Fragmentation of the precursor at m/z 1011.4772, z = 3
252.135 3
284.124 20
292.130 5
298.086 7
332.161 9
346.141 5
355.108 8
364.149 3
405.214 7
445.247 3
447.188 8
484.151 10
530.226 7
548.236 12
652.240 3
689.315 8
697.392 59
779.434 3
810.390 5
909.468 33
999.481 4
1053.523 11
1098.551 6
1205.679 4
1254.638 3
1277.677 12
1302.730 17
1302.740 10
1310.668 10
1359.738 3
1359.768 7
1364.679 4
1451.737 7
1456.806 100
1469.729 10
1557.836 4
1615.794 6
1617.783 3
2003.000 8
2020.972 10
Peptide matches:
1. C(pyrocam)GPGEPAYIEDPVNVSSPATVPDPPENLK: low, 40%
Fragment assignments: y6 = 697.392 | y8 +PD = 909.468 | y12 = 1277.677 | y14 +SS = 1451.737 | b3 +C(pyrocam)GP = 298.086 | b4 +G = 355.108 | b5 +E = 484.151 | b7 +PA = 652.240 | PGE internal = 284.124 | PAY internal = 332.161 | PAYI internal = 445.247 | PAYIED internal = 689.315

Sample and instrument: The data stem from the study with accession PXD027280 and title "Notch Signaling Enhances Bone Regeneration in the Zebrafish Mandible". The sample was taken from Danio rerio. Recorded for this sample: material: regenerating mandible tissue. Proteins were digested with trypsin. Recorded on Q Exactive HF. Multiply charged fragments may be listed at their singly charged m/z, since the data were charge-deconvoluted.